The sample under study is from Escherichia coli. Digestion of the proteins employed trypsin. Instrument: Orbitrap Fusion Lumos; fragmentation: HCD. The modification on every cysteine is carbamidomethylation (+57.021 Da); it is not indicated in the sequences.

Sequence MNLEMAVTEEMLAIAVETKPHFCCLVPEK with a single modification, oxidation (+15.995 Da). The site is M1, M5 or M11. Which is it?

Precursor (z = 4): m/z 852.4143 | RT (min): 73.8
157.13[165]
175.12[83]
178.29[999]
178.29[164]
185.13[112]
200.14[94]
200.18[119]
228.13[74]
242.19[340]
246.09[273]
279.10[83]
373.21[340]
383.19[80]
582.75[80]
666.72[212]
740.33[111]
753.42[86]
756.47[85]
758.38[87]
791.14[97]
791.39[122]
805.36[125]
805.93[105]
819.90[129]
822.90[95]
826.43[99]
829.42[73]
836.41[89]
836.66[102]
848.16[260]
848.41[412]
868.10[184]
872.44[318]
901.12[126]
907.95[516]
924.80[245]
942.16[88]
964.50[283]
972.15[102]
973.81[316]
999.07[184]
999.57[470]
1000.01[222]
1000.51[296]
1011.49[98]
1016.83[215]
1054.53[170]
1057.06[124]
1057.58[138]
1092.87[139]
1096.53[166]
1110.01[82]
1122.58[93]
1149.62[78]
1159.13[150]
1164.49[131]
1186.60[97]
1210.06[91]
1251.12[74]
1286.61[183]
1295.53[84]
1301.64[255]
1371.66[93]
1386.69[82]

Putting the modification on M5 matches b2 at 246.09, y25 3+ at 973.81 and y26 3+ at 1016.83; putting it on M1 does not. On the basis of y22 3+ at 868.10, y24 3+ at 924.80 and y22 2+ at 1301.64, the site that fits is M5, not M11. The modification is on M5: MNLEM(+15.99)AVTEEMLAIAVETKPHFCCLVPEK.

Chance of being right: 95%
Marked peaks: y15 2+ = 907.95, precursor-NH3 4+ isotope = 848.41, y3 = 373.21, y14 2+ = 872.44, y25 3+ = 973.81, y17 2+ isotope = 1000.51, y16 2+ = 964.50, b2 = 246.09, precursor-NH3 4+ = 848.16, y22 2+ = 1301.64, y24 3+ = 924.80, y17 2+ = 1000.01, y26 3+ = 1016.83, y22 3+ = 868.10, y10 = 1286.61, y27 3+ = 1054.53, int. LA-CO = 157.13, b10 = 1164.49, y23 3+ = 901.12, b7 = 805.36, y27 4+ isotope = 791.39, int. LA = 185.13, precursor-CH4SO 4+ isotope = 836.66, y20 2+ = 1186.60, y27 4+ = 791.14, y13 2+ = 822.90, int. NL-CO = 200.14, precursor-CH4SO 4+ = 836.41, y12 2+ = 758.38, b11 = 1295.53, y24 2+ = 1386.69, int. NL = 228.13, y21 2+ = 1251.12